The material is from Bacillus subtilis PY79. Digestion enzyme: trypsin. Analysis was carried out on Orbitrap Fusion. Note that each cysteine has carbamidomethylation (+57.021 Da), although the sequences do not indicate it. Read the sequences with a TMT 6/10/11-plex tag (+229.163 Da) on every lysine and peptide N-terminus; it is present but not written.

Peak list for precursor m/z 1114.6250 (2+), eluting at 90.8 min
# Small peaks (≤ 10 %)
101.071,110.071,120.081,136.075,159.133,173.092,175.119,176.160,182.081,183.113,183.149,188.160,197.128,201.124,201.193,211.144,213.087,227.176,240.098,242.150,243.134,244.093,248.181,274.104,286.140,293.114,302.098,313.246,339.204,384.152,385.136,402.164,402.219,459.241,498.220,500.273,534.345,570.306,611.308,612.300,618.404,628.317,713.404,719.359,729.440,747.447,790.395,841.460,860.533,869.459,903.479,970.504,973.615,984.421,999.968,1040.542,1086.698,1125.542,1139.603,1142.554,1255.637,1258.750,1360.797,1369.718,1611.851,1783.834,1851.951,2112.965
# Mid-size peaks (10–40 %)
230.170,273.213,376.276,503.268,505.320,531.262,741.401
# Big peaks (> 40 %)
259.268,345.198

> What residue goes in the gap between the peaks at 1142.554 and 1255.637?
The step is 113.083; leucine or isoleucine (L/I) has residue mass 113.084 and matches it.

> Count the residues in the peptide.
Number of residues: 16.

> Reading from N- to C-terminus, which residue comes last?
K, lysine.

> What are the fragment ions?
{"y1 +K": 376.28, "y2 +E": 505.32, "y3 +I": 618.40, "y4 +E": 747.45, "y5 +L": 860.53, "y6 +L": 973.62, "y7 +L": 1086.70, "y9 +GD": 1258.75, "b1 +N[+0.9840]": 345.20, "b2 +G": 402.22, "b3 +E": 531.26, "b4 +P": 628.32, "b5 +I": 741.40, "b6 +Q": 869.46, "b7 +T": 970.50, "b9 +GD": 1142.55, "b10 +L": 1255.64, "y4-18": 729.44, "a3": 503.27, "a5": 713.40, "a6": 841.46, "internal TGD": 274.10, "internal GDL": 286.14, "internal PIQ": 339.20, "internal QTGD": 402.16, "internal PIQTGD": 612.30, "immonium Q": 101.07, "whole tag": 230.17}

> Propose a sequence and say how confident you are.
N[+0.9840]GEPIQTGDLLLEIEK 99%

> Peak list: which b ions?
b1, b2, b3, b4, b5, b6, b7, b9 and b10.